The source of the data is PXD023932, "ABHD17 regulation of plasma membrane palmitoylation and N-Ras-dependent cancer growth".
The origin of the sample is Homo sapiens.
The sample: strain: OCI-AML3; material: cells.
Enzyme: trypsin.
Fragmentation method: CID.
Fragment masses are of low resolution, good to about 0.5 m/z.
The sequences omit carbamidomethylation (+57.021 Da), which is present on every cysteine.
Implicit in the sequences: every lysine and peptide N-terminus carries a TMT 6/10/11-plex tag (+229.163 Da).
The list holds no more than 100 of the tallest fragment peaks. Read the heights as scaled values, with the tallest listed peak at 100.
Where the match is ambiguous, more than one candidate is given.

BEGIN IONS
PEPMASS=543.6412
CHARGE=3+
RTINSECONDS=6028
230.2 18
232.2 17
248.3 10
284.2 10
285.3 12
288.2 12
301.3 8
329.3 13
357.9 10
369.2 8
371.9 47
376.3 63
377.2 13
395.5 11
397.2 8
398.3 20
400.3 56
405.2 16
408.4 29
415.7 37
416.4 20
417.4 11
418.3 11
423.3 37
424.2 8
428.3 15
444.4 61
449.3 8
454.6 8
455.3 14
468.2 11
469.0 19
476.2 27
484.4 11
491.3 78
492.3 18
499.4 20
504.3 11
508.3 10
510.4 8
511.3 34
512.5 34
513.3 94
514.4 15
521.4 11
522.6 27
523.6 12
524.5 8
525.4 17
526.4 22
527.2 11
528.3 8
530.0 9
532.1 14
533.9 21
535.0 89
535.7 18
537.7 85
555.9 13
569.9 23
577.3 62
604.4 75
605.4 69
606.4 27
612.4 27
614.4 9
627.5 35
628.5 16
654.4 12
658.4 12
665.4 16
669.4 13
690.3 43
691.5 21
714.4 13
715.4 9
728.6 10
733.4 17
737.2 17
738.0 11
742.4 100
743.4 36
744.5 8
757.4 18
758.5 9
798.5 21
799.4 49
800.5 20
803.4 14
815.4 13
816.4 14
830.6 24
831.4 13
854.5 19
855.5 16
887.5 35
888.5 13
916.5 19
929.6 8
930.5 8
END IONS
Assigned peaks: 376.3 y1; 491.3 y2; 604.4 y3; 733.4 y4; 830.6 y5; 415.7 y5^2+; 887.5 y6; 444.4 y6^2+; 742.4 b4; 371.9 b4^2+; 799.4 b5; 400.3 b5^2+; 627.5 b9^2+; 577.3 a3; 537.7 precursor-18^3+; 377.2 y1 M+1; 743.4 b4 M+1; 800.5 b5 M+1; 831.4 y5 M+1; 888.5 y6 M+1
Likeliest peptide: S(fo)FLHGPELDK
Assignment confidence: 0.85
Modified residues: formylation on S1
Molecular formula: C69[13C]8H119N15[15N]2O21
Theoretical neutral mass: 1627.8976 Da
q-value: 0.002
Protein: CD70 antigen (CD70, P32970)
Neutral mass: 1627.902 Da